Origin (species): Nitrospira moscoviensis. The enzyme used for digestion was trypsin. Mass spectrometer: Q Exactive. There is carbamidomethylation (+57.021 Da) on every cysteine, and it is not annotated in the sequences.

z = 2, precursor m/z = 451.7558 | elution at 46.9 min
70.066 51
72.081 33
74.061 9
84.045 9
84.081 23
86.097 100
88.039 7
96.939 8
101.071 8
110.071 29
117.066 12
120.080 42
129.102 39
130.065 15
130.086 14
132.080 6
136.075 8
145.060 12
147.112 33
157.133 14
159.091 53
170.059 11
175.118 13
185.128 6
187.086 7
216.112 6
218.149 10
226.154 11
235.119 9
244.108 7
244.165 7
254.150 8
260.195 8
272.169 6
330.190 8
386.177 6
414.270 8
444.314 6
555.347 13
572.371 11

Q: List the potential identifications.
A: SGWQAIIK (99%)

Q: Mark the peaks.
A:
84.05 immonium Q-NH3
84.08 immonium K-NH3
86.10 immonium L/I
101.07 immonium Q
117.07 a2
129.10 y1-H2O
130.09 y1-NH3
145.06 b2
147.11 y1
159.09 immonium W
260.20 y2
386.18 int(WQA)
444.31 y4
555.35 y5-NH3
572.37 y5

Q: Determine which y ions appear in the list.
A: y1, y2, y4 and y5.